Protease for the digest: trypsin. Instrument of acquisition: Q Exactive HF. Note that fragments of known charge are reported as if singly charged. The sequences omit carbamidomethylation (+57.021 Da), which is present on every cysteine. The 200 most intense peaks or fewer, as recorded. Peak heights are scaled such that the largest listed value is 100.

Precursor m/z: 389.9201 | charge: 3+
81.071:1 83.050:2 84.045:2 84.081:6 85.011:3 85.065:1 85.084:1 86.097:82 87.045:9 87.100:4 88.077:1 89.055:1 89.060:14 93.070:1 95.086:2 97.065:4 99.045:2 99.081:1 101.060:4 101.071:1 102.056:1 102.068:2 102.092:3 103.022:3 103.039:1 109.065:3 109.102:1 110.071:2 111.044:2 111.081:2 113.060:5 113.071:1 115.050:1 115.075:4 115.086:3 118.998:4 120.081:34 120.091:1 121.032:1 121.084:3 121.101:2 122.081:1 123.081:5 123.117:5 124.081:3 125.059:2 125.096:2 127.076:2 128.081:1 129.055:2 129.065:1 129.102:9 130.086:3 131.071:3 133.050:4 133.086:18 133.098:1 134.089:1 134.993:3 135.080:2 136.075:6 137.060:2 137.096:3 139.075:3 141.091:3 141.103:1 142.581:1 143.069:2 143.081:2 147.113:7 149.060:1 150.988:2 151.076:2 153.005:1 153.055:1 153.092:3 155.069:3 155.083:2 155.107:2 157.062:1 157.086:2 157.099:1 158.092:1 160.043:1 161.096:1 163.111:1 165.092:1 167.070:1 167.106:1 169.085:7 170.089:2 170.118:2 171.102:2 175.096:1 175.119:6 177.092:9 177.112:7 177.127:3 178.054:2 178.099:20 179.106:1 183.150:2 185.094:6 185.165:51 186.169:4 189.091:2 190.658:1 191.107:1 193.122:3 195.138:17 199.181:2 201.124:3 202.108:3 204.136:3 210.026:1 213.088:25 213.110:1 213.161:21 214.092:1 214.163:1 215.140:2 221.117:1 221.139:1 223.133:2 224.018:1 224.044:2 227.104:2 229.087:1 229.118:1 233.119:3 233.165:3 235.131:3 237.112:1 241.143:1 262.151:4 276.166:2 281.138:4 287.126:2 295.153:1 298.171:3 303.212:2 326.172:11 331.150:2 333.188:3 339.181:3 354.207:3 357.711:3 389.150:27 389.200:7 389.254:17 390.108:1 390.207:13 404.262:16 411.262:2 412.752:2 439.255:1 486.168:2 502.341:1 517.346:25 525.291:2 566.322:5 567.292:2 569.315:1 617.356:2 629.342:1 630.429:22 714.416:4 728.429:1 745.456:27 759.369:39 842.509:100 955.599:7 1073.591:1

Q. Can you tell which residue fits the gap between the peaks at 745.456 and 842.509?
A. Peak-to-peak difference 97.053; matches proline (P), residue mass 97.053.

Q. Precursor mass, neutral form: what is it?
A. The expression (m/z − 1.00728) × 3 evaluates to 1166.738 Da.

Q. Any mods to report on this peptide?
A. No, none to report.

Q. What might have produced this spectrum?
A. LVIPDILTRK
P(correct): 99%

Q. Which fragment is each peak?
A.
- imm K-NH3, 84.081
- imm K-NH3 isotope, 85.084
- imm L/I, 86.097
- imm L/I isotope, 87.100
- y(1)-H2O, 129.102
- y(1)-NH3, 130.086
- y(1), 147.113
- int(PD-CO), 185.094
- a(2), 185.165
- a(2) isotope, 186.169
- int(DI-CO), 201.124
- int(PD), 213.088
- b(2), 213.161
- int(PD) isotope, 214.092
- b(2) isotope, 214.163
- int(LT), 215.140
- int(DI), 229.118
- y(2), 303.212
- int(IPD), 326.172
- y(3), 404.262
- y(7)-H2O++, 412.752
- int(IPDI), 439.255
- y(4), 517.346
- y(5), 630.429
- y(6)-NH3, 728.429
- y(6), 745.456
- y(7), 842.509
- y(8), 955.599

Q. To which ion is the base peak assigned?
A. m/z 842.509 is identified as y(7), representing the last 7 residues (PDILTRK), charge 1+.

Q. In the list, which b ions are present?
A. b2.

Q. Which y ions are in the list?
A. y1, y2, y3, y4, y5, y6, y7 and y8.